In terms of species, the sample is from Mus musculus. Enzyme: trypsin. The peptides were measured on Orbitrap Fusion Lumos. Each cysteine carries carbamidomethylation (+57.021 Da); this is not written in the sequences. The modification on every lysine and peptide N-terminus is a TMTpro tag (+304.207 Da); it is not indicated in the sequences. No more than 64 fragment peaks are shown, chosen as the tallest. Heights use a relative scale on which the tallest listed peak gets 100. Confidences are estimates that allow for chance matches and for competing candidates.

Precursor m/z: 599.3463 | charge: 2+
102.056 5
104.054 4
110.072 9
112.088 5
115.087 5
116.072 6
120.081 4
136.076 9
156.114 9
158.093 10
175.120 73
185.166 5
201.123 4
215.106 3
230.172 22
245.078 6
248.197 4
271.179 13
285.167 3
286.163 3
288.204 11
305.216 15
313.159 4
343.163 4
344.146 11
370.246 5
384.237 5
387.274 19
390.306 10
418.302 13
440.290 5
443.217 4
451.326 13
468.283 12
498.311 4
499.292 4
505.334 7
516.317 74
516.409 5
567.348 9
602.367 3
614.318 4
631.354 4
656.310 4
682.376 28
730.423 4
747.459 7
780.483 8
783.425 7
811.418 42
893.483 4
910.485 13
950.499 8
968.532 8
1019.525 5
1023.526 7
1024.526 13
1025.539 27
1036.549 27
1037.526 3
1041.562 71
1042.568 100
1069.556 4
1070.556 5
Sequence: YVDEVIR
Match confidence: almost certain
Could also be: none close
Modified residues: only the fixed ones; Precursor error: +4.6 ppm; Matched intensity: 46%; Cleavages seen: 6 of 6; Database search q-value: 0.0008; Protein's organism: Mus musculus
Interpreted peaks:
516.317 → y4
175.120 → y1
811.418 → b4
682.376 → b3
387.274 → y3
305.216 → tag ion
271.179 → y2-NH3
910.485 → b5
468.283 → b1
344.146 → int(VDE)
288.204 → y2
158.093 → y1-NH3
567.348 → b2
136.076 → imm(Y)
783.425 → a4
245.078 → int(DE)
102.056 → imm(E)
370.246 → y3-NH3
112.088 → imm(R-NH3)
614.318 → y5-NH3
443.217 → int(VDEV)
498.311 → y4-H2O
499.292 → y4-NH3
215.106 → int(VD)